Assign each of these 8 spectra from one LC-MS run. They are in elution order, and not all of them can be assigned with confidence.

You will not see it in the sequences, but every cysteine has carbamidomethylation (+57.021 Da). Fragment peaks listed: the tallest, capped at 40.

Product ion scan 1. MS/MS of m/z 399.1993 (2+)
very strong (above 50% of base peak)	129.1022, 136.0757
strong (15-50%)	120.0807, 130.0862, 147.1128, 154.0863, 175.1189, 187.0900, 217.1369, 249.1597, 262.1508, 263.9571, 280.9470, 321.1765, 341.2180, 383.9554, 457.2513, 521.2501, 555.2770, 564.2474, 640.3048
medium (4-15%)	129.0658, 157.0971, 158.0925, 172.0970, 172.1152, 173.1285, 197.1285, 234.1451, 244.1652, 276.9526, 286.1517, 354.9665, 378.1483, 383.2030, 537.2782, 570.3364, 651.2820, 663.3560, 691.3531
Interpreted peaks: y1 (147.1128), y2 (234.1451), y3 (321.1765), b5 (564.2474), b6 (651.2820), y1-H2O (129.1022), y1-NH3 (130.0862)
Ranking:
#1 SCTKSSK (25%)
#2 NKM(ox)SSSK (25%)
#3 KNSM(ox)SSK (10%)
Different peptides fit this precursor.

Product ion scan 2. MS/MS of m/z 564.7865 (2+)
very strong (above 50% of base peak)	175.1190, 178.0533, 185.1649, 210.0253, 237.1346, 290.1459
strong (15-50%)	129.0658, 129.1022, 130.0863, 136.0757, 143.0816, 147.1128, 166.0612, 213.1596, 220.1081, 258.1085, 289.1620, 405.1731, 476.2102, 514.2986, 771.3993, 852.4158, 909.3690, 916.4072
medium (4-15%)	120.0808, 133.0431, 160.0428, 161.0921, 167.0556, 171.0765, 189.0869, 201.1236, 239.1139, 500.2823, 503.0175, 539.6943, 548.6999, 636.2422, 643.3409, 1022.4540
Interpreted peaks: y1 (147.1128), y8 (916.4072), b2 (213.1596), y1-H2O (129.1022), y1-NH3 (130.0863), y8-CH4SO (852.4158), a2 (185.1649), immonium Y (136.0757)
Ranking:
#1 VISSGYEM(ox)VK (60%)

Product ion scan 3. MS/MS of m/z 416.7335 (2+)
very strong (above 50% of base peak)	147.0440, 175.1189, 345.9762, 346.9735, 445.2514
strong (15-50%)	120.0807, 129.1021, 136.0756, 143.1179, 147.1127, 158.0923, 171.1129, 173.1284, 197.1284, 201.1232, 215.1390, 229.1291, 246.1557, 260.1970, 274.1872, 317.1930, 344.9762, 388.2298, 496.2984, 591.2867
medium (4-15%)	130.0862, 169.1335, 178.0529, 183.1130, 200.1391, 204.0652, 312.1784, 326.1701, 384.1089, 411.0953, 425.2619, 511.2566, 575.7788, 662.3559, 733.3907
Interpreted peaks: y1 (147.1127), y2 (260.1970), y5 (662.3559), y6 (733.3907), b2 (171.1129), y1-H2O (129.1021), y1-NH3 (130.0862), a2 (143.1179)
Ranking:
#1 VALECIK (90%)
Modifications: only the fixed ones
Calculated mass: 831.4524 Da
Precursor error: +0.0 ppm
Share of listed intensity explained: 14%

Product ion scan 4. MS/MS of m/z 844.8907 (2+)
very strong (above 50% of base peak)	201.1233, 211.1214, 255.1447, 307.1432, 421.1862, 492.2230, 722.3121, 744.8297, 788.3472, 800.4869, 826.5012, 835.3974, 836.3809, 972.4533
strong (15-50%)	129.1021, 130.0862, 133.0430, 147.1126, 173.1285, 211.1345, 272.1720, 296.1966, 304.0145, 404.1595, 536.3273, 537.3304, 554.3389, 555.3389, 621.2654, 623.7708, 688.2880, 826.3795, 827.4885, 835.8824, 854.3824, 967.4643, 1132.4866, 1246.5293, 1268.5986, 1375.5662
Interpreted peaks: y1 (147.1126), y2 (307.1432), y3 (421.1862), y4 (492.2230), y5 (621.2654), y6 (722.3121), y7 (835.3974), y8 (972.4533), y9 (1132.4866), y10 (1246.5293), y10++ (623.7708), y11 (1375.5662), y11++ (688.2880), y12++ (744.8297), y13++ (788.3472), b2 (201.1233), b7 (854.3824), b8 (967.4643), b11 (1268.5986), y1-H2O (129.1021), y1-NH3 (130.0862), y3-NH3 (404.1595), b3-H2O (296.1966), a2 (173.1285), parent-H2O++ (835.8824), parent-NH3++ (836.3809), immonium C(cam) (133.0430)
Ranking:
#1 LSLENCHLTEANCK (99%)
Modifications: only the fixed ones
Calculated mass: 1687.7658 Da
Precursor error: +0.6 ppm
Share of listed intensity explained: 69%

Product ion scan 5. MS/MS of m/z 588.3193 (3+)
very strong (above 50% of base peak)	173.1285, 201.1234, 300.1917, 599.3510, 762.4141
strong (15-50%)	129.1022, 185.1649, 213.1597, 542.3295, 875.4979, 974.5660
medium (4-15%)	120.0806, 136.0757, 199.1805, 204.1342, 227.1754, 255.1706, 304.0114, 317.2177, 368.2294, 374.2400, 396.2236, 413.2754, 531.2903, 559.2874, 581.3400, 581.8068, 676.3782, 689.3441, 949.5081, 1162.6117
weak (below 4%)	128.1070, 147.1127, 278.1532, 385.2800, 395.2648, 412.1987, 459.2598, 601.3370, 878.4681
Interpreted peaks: y1 (147.1127), y2 (278.1532), y5 (689.3441), y9 (1162.6117), y9++ (581.8068), b5 (601.3370), y1-H2O (129.1022), immonium F (120.0806)
Ranking:
#1 KLVMEPTFKPWQMK (90%)
Modifications: none
Calculated mass: 1761.9310 Da
Precursor error: +2.9 ppm
Share of listed intensity explained: 9%

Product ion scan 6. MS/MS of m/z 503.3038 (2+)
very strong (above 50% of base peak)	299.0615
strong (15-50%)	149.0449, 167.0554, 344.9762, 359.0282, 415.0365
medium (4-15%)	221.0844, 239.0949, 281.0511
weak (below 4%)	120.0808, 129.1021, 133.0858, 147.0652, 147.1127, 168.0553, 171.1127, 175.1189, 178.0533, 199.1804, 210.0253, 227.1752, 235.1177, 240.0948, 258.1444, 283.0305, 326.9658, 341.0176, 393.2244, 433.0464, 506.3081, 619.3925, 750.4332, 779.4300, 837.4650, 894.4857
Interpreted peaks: y1 (147.1127), y7 (779.4300), b2 (227.1752), y1-H2O (129.1021), a2 (199.1804), immonium F (120.0808)
Ranking:
#1 LLVELGFSK (90%)
Modifications: none
Calculated mass: 1004.5906 Da
Precursor error: +2.4 ppm
Share of listed intensity explained: 4%

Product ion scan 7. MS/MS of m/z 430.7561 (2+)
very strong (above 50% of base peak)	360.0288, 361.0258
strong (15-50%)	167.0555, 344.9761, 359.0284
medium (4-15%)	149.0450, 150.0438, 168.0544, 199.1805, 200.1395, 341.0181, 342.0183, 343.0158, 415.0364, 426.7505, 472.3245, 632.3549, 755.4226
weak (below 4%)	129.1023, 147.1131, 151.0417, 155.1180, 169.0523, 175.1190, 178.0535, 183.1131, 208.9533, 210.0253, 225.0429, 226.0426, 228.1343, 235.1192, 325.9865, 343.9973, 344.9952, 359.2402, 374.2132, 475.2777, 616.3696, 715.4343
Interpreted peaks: y1 (147.1131), y6++ (374.2132), y1-H2O (129.1023)
Ranking:
#1 LPFLWGK (90%)
Modifications: none
Calculated mass: 859.4956 Da
Precursor error: +2.4 ppm
Share of listed intensity explained: 1%

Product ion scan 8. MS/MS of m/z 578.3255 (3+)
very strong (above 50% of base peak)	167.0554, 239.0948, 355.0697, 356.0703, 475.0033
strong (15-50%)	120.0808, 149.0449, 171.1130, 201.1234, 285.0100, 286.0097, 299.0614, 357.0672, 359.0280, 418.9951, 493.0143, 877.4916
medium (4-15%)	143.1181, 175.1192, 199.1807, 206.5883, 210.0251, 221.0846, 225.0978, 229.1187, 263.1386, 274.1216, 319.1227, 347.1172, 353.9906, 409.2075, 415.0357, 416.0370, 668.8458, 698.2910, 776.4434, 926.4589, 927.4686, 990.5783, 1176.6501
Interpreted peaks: y1 (175.1192), y6 (776.4434), y7 (877.4916), y8 (990.5783), y9 (1176.6501), y10++ (668.8458), b2 (171.1130), a2 (143.1181)
Ranking:
#1 VAILCWITCTVLKR (90%)
Modifications: only the fixed ones
Calculated mass: 1731.9528 Da
Precursor error: +1.1 ppm
Share of listed intensity explained: 11%

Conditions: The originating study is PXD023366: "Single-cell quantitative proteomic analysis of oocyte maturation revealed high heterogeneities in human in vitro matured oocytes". Biological source: Homo sapiens. Sample conditions: material: oocyte (single cell); time: metaphase II; treatment: in vivo maturation. Digestion was done with trypsin. Spectra were recorded on Q Exactive HF using HCD fragmentation.